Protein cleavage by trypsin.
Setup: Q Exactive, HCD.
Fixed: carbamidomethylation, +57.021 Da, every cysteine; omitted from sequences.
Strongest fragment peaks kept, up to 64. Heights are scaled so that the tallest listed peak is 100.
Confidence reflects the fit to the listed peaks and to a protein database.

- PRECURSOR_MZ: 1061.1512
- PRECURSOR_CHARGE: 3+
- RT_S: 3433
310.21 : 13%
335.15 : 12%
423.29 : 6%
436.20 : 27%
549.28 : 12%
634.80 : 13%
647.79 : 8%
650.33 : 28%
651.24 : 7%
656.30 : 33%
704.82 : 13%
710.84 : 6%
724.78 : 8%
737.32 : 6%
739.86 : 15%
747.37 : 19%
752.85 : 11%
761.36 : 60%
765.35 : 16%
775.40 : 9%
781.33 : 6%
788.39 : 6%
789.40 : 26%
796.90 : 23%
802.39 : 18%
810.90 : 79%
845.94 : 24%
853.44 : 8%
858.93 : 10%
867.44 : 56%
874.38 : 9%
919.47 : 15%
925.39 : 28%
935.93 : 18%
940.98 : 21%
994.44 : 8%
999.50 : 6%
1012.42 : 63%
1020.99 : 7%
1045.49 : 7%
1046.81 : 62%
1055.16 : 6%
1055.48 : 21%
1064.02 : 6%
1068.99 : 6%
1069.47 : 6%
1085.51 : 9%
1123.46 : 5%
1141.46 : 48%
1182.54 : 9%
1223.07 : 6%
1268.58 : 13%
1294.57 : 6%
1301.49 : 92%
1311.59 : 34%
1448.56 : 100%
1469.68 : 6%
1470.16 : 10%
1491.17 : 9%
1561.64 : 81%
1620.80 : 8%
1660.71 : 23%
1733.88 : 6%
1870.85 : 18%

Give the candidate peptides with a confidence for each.
TVYCNVHK[Carbamyl]HEPLVLFCESCDTLTCR, 0.90

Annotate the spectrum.
335.15 y2 +CR; 436.20 y3 +T; 549.28 y4 +L; 650.33 y5 +T; 765.35 y6 +D; 925.39 y7 +C; 1012.42 y8 +S; 1141.46 y9 +E; 1301.49 y10 +C; 1448.56 y11 +F; 724.78 y11²⁺; 1561.64 y12 +L; 781.33 y12²⁺; 1660.71 y13 +V; 1870.85 y15 +PL; 935.93 y15²⁺; 1068.99 y17²⁺ +HE; 1223.07 y19²⁺ +HK[Carbamyl]; 1491.17 y23²⁺; 994.44 y23³⁺; 737.32 b6; 874.38 b7 +H; 1045.49 b8 +K[Carbamyl]; 1182.54 b9 +H; 1311.59 b10 +E; 656.30 b10²⁺; 704.82 b11²⁺ +P; 761.36 b12²⁺ +L; 1620.80 b13 +V; 810.90 b13²⁺; 1733.88 b14 +L; 867.44 b14²⁺; 940.98 b15²⁺ +F; 1020.99 b16²⁺ +C; 1085.51 b17²⁺ +E; 1123.46 y9-H2O; 1294.57 b10-NH3; 647.79 b10-NH3²⁺; 752.85 b12-NH3²⁺; 802.39 b13-NH3²⁺; 858.93 b14-NH3²⁺; 1055.16 parent-H2O³⁺; 1055.48 parent-NH3³⁺; 310.21 int. PLV; 423.29 int. PLVL